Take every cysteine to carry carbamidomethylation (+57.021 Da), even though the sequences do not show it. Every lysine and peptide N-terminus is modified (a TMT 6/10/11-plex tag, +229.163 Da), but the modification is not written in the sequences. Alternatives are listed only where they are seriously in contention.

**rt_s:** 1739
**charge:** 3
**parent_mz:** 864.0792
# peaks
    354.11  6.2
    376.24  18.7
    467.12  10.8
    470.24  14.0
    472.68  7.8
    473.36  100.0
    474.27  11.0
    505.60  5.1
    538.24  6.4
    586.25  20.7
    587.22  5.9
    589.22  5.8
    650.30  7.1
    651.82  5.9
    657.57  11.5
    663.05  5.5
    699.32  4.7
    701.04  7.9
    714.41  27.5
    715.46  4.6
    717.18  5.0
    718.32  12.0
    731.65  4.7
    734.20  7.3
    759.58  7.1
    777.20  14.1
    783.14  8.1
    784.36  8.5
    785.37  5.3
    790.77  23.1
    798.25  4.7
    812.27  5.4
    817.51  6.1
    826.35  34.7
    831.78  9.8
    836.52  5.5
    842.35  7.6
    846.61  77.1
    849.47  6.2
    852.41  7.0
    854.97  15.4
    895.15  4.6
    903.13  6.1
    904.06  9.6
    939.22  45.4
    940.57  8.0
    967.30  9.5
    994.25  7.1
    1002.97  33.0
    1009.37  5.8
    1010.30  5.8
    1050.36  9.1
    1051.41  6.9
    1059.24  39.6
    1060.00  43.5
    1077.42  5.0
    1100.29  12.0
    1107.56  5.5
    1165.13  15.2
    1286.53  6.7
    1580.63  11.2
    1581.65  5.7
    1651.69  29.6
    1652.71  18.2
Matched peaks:
| m/z | ion |
|---|---|
| 376.24 | y1 |
| 470.24 | y8 2+ |
| 473.36 | y2 |
| 474.27 | y2 M+1 |
| 586.25 | y3 |
| 587.22 | y3 M+1 |
| 657.57 | y4 |
| 714.41 | y5 |
| 715.46 | y5 M+1 |
| 718.32 | y12 2+ |
| 790.77 | b11 2+ |
| 817.51 | b12-H2O 2+ |
| 826.35 | b12 2+ |
| 842.35 | y7 |
| 939.22 | b15 2+ |
| 967.30 | b16 2+ |
| 1002.97 | b17 2+ |
| 1050.36 | b18-H2O 2+ |
| 1059.24 | b18 2+ |
| 1580.63 | b11 |
| 1581.65 | b11 M+1 |
| 1651.69 | b12 |
| 1652.71 | b12 M+1 |
Rank 1: DNDSESDYM(+15.99)FMAPGAGAIPK
Match probability: 55%
Competing matches: DNDSESDYMFM(+15.99)APGAGAIPK [40%]
Source protein: Insulin receptor substrate 4 (IRS4, O14654)

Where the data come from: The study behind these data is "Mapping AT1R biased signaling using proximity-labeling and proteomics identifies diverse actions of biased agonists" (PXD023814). The sample was sourced from Homo sapiens. The peptides result from digestion with trypsin. For these spectra the fragmentation method was CID. Fragment masses are of low resolution, good to about 0.5 m/z.